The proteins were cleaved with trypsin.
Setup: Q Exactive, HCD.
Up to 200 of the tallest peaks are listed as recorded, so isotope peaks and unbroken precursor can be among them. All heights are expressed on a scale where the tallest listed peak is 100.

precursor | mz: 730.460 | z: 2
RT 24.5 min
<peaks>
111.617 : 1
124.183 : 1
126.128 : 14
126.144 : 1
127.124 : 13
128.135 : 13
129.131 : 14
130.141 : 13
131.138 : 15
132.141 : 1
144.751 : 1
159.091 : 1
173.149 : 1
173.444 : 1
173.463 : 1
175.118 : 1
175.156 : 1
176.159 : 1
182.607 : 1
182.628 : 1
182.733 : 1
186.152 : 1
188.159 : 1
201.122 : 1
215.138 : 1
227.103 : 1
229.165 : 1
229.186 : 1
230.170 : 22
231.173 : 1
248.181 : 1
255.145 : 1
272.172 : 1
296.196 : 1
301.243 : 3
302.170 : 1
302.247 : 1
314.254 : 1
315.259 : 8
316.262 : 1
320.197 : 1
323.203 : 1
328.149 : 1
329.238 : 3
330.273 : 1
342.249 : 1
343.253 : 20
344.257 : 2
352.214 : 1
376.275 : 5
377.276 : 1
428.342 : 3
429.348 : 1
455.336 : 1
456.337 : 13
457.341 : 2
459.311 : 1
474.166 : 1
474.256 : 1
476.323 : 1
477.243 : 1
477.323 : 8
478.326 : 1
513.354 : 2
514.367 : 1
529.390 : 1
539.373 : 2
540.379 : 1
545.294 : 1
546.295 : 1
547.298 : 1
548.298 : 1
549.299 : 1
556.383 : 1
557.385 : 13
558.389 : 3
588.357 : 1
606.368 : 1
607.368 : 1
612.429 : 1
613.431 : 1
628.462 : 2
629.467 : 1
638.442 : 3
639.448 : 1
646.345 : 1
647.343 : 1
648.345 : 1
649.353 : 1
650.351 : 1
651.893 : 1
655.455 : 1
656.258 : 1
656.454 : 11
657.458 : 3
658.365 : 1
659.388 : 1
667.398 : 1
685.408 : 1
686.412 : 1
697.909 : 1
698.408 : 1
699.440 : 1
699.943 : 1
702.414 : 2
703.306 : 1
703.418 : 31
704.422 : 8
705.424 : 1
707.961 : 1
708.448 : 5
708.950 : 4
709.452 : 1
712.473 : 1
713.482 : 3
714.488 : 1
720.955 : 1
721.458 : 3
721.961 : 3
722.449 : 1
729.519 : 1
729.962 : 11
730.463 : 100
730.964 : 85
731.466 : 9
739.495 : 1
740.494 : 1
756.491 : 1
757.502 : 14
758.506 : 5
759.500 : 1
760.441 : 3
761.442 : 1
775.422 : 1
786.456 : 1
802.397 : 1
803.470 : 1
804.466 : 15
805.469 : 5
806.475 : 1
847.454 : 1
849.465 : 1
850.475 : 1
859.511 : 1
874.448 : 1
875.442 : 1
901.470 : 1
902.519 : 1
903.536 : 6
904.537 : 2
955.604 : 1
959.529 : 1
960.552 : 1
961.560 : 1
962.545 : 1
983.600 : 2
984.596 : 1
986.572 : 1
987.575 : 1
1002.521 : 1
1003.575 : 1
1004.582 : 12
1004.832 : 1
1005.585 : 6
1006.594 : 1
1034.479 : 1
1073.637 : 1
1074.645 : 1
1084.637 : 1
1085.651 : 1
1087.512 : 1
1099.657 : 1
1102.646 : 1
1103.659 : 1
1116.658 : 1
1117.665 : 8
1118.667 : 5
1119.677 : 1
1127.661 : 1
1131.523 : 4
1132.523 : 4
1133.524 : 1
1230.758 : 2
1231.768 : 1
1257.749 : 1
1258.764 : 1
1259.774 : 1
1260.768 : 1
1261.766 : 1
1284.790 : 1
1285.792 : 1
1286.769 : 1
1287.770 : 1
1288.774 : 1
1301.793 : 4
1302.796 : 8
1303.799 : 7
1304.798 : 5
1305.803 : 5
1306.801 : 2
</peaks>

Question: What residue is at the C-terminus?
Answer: The residue is lysine (K).

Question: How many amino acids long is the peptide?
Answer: 9 residues in total.

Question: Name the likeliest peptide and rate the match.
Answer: (tmt)-LITVTPETK(tmt)
Estimated probability: 0.99

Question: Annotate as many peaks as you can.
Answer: y1 (376.275), y2 (477.323), y3 (606.368), y4 (703.418), y4++ (352.214), y5 (804.466), y6 (903.536), y7 (1004.582), y8 (1117.665), b1 (343.253), b2 (456.337), b3 (557.385), b4 (656.454), b5 (757.502), b7 (983.600), b8 (1084.637), y2-H2O (459.311), y3-H2O (588.357), y4-H2O (685.408), y5-H2O (786.456), y7-H2O (986.572), y8-H2O (1099.657), b3-H2O (539.373), b4-H2O (638.442), b5-H2O (739.495), a1 (315.259), a2 (428.342), a3 (529.390), a4 (628.462), a7 (955.604), p-H2O++ (721.458), p++ (730.463), int TV (201.122), int IT (215.138), int PE (227.103), int TVT (302.170), int TPE (328.149), whole tag (230.170), tag reporter (126.128), tag reporter (127.124), tag reporter (128.135), tag reporter (129.131), tag reporter (130.141), tag reporter (131.138), tag reporter isotope (132.141), whole tag isotope (231.173), a1 isotope (316.262), b1 isotope (344.257), y1 isotope (377.276), a2 isotope (429.348), b2 isotope (457.341), y2 isotope (478.326), b3-H2O isotope (540.379), b3 isotope (558.389), y3 isotope (607.368), a4 isotope (629.467), b4-H2O isotope (639.448), b4 isotope (657.458), y4-H2O isotope (686.412), y4 isotope (704.422), y4 2nd isotope (705.424), p-H2O++ isotope (721.961), p++ isotope (730.964), p++ 2nd isotope (731.466), b5-H2O isotope (740.494), b5 isotope (758.506), y5 isotope (805.469), y5 2nd isotope (806.475), y6 isotope (904.537), b7 isotope (984.596), y7-H2O isotope (987.575), y7 isotope (1005.585), y7 2nd isotope (1006.594), y8 isotope (1118.667), y8 2nd isotope (1119.677)
Apparently also in the isolation window: (tmt)-VPC(cam)SEVTWPR, 2+, precursor 730.38. Ions: y1 (175.118), y2 (272.172), y5 (658.365), b5 (802.397), b6 (901.470), y8 (1034.479), y9 (1131.523)